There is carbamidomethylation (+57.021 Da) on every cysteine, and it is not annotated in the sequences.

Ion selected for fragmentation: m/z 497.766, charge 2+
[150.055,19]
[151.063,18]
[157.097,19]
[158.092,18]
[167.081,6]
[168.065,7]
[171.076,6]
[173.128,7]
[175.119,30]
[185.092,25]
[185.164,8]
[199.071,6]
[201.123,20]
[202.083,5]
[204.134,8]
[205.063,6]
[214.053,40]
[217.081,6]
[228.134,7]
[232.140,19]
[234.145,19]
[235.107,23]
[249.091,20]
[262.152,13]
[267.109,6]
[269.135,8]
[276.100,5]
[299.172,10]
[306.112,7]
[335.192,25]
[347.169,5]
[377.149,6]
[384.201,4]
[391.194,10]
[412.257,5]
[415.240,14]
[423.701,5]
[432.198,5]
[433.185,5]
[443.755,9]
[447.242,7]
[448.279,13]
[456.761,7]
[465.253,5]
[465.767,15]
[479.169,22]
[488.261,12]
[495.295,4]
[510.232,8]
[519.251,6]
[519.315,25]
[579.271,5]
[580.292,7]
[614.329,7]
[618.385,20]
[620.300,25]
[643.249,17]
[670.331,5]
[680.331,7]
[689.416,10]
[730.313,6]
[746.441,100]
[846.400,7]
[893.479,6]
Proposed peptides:
1. TM(ox)GAVALTSK [confident]
PTMs: oxidation on M2
Monoisotopic mass: 993.5165 Da
Intensity explained: 40%
Cleavages seen: 8 of 9
Precursor neutral mass: 993.517 Da
Residues the ladder does not order: S9-K10
Ion assignments:
[150.055,19] (unassigned)
[151.063,18] (unassigned)
[157.097,19] (unassigned)
[158.092,18] (unassigned)
[167.081,6] (unassigned)
[168.065,7] (unassigned)
[171.076,6] (unassigned)
[173.128,7] (unassigned)
[175.119,30] (unassigned)
[185.092,25] (b2-CH4SO+)
[185.164,8] (unassigned)
[199.071,6] (unassigned)
[201.123,20] (unassigned)
[202.083,5] (unassigned)
[204.134,8] (unassigned)
[205.063,6] (unassigned)
[214.053,40] (unassigned)
[217.081,6] (unassigned)
[228.134,7] (GAV internal)
[232.140,19] (unassigned)
[234.145,19] (y2+)
[235.107,23] (unassigned)
[249.091,20] (b2+)
[262.152,13] (unassigned)
[267.109,6] (unassigned)
[269.135,8] (unassigned)
[276.100,5] (M(ox)GA internal)
[299.172,10] (GAVA internal)
[306.112,7] (b3+)
[335.192,25] (y3+)
[347.169,5] (unassigned)
[377.149,6] (b4+)
[384.201,4] (unassigned)
[391.194,10] (unassigned)
[412.257,5] (unassigned)
[415.240,14] (y9-CH4SO++)
[423.701,5] (unassigned)
[432.198,5] (unassigned)
[433.185,5] (unassigned)
[443.755,9] (unassigned)
[447.242,7] (y9++)
[448.279,13] (y4+)
[456.761,7] (unassigned)
[465.253,5] (unassigned)
[465.767,15] (precursor-CH4SO++)
[479.169,22] (unassigned)
[488.261,12] (unassigned)
[495.295,4] (unassigned)
[510.232,8] (unassigned)
[519.251,6] (unassigned)
[519.315,25] (y5+)
[579.271,5] (unassigned)
[580.292,7] (unassigned)
[614.329,7] (unassigned)
[618.385,20] (y6+)
[620.300,25] (unassigned)
[643.249,17] (unassigned)
[670.331,5] (unassigned)
[680.331,7] (unassigned)
[689.416,10] (y7+)
[730.313,6] (unassigned)
[746.441,100] (y8+)
[846.400,7] (unassigned)
[893.479,6] (y9+)
Another precursor seems to contribute: DFEHNPETQESR, charge 3, m/z 496.88; its peaks: 175.12 = y1+, 262.15 = y2+, 391.19 = y3+, 519.25 = y4+, 620.30 = y5+, 643.25 = b5+, 846.40 = y7+

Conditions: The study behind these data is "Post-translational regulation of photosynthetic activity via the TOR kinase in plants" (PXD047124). Source species: Nicotiana benthamiana. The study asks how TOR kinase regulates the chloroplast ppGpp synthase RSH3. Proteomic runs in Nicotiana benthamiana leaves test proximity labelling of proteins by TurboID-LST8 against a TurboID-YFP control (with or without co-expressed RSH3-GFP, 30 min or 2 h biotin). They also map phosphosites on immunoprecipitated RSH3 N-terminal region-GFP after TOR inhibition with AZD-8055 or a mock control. Sample details: material: leaf; treatment: biotin labelling; time: 30 min; extract: streptavidin enrichment of biotinylated proteins. Proteins were proteolysed with trypsin. Data were collected with HCD fragmentation on Q Exactive.